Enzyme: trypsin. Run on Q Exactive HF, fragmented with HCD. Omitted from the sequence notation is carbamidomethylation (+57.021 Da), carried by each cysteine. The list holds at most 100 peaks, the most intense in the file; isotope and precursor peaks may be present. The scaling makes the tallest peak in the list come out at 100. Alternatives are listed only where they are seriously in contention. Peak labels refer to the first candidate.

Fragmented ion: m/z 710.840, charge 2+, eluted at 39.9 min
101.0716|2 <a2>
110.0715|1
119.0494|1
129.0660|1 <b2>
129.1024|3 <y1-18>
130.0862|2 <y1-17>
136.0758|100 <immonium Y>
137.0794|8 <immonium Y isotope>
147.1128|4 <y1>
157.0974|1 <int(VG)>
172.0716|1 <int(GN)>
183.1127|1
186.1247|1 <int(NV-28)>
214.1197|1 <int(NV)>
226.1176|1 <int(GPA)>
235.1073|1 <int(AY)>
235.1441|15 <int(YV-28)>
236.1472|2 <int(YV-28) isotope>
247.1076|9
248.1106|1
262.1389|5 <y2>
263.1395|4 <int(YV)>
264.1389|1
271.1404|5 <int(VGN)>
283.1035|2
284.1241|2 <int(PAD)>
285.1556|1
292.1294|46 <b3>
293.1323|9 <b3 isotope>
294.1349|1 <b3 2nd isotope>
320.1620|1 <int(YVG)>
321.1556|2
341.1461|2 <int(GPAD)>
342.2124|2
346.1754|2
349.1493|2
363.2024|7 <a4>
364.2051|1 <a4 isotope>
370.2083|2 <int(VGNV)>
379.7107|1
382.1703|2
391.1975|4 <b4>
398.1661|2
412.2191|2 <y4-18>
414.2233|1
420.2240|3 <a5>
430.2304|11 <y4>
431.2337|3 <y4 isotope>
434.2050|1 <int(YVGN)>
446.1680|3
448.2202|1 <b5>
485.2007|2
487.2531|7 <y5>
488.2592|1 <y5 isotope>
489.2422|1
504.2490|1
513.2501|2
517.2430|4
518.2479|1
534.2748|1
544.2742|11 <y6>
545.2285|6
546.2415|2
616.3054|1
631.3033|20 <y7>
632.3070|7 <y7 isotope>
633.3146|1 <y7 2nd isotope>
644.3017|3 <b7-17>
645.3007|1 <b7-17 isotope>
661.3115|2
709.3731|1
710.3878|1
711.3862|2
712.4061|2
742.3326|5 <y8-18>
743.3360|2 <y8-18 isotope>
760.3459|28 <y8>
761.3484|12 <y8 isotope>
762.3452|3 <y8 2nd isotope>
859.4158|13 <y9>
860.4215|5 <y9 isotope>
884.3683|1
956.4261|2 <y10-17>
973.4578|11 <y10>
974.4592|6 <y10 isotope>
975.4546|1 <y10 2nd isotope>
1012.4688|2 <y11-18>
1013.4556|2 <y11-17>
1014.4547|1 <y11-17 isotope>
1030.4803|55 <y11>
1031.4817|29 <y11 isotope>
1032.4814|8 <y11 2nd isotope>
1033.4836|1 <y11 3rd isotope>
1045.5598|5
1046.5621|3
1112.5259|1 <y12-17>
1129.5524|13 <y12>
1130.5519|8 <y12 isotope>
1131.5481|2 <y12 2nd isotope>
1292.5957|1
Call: GAYVGNVESGGPADK (prob. 99%)
Calculated mass: 1419.6630 Da
Share of listed intensity explained: 88%
Bonds covered: 12 of 14
Order taken from the database: G1-A2, P12-A13